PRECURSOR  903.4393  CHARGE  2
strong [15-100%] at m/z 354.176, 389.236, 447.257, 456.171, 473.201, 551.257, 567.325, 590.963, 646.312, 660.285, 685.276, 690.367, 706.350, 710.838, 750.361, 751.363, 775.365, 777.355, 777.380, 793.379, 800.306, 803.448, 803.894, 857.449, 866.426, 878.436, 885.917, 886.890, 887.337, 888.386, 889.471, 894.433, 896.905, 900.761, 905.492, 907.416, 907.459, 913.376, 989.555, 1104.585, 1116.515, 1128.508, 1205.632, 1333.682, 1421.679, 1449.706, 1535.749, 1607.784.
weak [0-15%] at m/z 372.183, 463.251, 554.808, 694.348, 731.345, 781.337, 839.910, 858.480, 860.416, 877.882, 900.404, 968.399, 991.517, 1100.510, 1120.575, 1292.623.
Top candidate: QAASDQTDSVIDSVLEK (confidence 0.50); alternatively QAASDQTDSVLDSVLEK (confidence 0.50)
The sequence fits with Ile and with Leu.
Neutral mass: 1804.864 Da
Annotation for the leading candidate:
894.433	parent-H2O++
803.448	y7+
690.367	y6+
1205.632	y11+
685.276	b7-NH3+
389.236	y3+
1104.585	y10+
1535.749	y14+
887.337	b9-NH3+
800.306	b8-NH3+
473.201	b5+
989.555	y9+
803.894	y15++
456.171	b5-NH3+
1116.515	b11+
1333.682	y12+

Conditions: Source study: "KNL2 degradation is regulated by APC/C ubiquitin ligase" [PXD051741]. Species sampled: Arabidopsis thaliana. The sample: extract: IgG bead affinity purification, in-gel tryptic digest. For digestion, trypsin was used. The mass spectrometer was maXis.